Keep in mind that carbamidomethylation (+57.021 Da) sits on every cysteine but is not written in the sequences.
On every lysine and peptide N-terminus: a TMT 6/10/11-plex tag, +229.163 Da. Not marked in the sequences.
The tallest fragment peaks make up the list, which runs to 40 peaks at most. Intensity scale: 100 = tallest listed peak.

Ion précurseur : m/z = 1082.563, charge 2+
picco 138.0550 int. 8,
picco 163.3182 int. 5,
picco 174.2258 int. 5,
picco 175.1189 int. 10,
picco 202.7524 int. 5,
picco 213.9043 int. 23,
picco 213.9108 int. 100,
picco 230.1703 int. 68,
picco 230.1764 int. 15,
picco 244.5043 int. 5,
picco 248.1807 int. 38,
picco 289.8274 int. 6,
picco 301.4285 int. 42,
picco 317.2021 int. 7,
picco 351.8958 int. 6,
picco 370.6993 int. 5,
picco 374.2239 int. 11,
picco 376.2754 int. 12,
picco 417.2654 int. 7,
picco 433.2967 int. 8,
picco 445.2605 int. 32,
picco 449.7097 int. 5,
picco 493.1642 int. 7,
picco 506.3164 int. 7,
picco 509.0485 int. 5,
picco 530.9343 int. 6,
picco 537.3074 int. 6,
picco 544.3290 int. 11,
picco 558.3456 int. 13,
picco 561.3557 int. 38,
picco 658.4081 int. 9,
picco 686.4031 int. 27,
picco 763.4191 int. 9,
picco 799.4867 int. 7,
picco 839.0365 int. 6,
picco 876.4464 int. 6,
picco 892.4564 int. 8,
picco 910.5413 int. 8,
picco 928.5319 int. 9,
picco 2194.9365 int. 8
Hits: {"SGALQIEQSEESDQGK": 0.99}
Cleavages seen: 12 of 15
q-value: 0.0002
Protein's organism: Mus musculus
Labelled peaks:
230.1703	whole tag
317.2021	b1+
374.2239	b2+
376.2754	y1+
417.2654	a3+
433.2967	y2+
445.2605	b3+
544.3290	y3-NH3+
558.3456	b4+
561.3557	y3+
658.4081	a5+
686.4031	b5+
763.4191	y5+
799.4867	b6+
892.4564	y6+
928.5319	b7+

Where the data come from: The biological source of the sample is Mus musculus. Recorded for this sample: run type: fraction series; material: hippocampus; time: 12 months of age; extract: RIPA-insoluble fraction (8 M urea, 2% SDS); tmt mix: wild type and N40K transgenic; fraction: 28. Protease used: trypsin. Mass spectrometer: Q Exactive HF. Fragmentation method: HCD.